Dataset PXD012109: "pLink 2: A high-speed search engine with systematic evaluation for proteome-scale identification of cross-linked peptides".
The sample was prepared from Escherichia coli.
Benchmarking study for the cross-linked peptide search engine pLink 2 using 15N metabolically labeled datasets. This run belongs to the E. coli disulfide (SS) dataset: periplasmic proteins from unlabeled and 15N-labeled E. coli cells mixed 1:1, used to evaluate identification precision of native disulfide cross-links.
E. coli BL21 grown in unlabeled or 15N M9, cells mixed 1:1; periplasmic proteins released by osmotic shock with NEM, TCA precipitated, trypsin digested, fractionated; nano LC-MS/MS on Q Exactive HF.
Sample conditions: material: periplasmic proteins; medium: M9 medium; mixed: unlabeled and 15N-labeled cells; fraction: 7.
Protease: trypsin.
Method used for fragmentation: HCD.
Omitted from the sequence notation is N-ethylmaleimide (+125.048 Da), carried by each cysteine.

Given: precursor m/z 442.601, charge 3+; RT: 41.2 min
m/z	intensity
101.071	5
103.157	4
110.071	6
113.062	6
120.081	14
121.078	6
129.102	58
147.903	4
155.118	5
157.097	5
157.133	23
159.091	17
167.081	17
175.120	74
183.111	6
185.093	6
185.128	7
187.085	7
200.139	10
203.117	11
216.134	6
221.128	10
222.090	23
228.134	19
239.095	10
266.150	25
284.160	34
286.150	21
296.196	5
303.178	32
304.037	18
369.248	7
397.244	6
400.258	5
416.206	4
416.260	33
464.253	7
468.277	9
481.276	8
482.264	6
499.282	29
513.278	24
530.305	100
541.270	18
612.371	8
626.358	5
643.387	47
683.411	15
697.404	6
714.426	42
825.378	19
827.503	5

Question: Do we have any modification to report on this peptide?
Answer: Modifications to report: none.

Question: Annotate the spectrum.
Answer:
ion	m/z
y(1) +R	175.120
y(2) +Q	303.178
y(3) +I	416.260
y(4) +N	530.305
y(5) +L	643.387
y(6) +A	714.426
y(7) +L	827.503
b(2) +SK	216.134
b(3)++ +P	157.097
b(5) +SV	499.282
b(6) +L	612.371
b(7) +A	683.411
y(2)-NH3	286.150
y(4)-NH3	513.278
y(5)-NH3	626.358
y(6)-NH3	697.404
b(5)-H2O	481.276
b(5)-NH3	482.264
internal LA-CO	157.133
internal PS-H2O	167.081
internal PS	185.093
internal LA	185.128
internal LN-CO	200.139
internal LN	228.134
internal PSV-H2O	266.150
internal PSV	284.160
internal PSVL	397.244
imm. Q	101.071

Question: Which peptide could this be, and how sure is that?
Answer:
1. SKPSVLALNIQR (almost certain, 98%)